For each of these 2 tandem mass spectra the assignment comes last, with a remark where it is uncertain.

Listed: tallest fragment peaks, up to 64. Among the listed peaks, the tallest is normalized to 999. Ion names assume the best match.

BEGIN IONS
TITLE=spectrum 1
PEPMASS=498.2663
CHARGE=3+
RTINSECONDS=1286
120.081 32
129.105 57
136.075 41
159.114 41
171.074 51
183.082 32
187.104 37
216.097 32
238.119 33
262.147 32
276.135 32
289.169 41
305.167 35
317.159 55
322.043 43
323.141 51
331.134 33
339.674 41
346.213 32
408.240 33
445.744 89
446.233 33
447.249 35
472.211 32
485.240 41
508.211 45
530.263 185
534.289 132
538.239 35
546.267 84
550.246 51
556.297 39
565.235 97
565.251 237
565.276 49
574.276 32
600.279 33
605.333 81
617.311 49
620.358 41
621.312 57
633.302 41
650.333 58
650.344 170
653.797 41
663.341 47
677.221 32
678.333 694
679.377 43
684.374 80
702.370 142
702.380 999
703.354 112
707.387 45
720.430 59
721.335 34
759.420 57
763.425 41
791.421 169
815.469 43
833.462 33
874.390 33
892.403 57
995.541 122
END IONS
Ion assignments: 346.213: y(4) | 447.249: y(5) | 534.289: y(6) | 605.333: y(7) | 702.380: y(8) | 815.469: y(9) | 408.240: y(9)^2+ | 323.141: b(3) | 565.251: b(5) | 678.333: b(6) | 339.674: b(6)^2+ | 791.421: b(7) | 684.374: y(8)-18 | 650.344: a(6) | 763.425: a(7) | 485.240: internal-PASTGA
Likeliest peptide: (cam)-GAHQNIIPASTGAAK, about even, 60%; else GAH(cam)QNIIPASTGAAK, less likely, 10%
Measured neutral mass: 1491.777 Da

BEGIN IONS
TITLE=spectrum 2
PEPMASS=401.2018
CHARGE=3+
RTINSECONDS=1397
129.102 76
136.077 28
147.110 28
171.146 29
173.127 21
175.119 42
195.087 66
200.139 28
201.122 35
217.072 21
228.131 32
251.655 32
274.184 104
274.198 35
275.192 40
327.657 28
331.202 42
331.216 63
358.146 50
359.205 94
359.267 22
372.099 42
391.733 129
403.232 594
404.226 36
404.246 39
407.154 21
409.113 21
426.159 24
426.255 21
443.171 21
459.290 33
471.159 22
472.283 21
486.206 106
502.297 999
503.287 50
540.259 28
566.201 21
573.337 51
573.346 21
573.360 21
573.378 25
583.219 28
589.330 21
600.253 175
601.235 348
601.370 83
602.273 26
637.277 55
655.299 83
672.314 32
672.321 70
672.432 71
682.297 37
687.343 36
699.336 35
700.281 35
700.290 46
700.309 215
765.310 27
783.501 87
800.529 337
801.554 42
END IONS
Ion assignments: 175.119: y(1) | 274.184: y(2) | 403.232: y(3) | 502.297: y(4) | 251.655: y(4)^2+ | 601.370: y(5) | 195.087: b(2) | 358.146: b(3) | 486.206: b(4) | 601.235: b(5) | 700.309: b(6) | 583.219: b(5)-18 | 682.297: b(6)-18 | 407.154: internal-YQN(deam) | 136.077: Imm-Y
Likeliest peptide: GHYQN(deam)VVEVR, almost certain, 98%
Formula: C52H80N16O17 | Precursor error: -4.3 ppm | Intensity explained: 53% | Measured neutral mass: 1200.584 Da

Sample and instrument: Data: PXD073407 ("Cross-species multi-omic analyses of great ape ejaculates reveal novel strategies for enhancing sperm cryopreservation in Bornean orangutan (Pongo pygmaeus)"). Species listed for the study: Pan troglodytes and Pongo pygmaeus. enzyme=trypsin. Analysis was carried out on Orbitrap Fusion.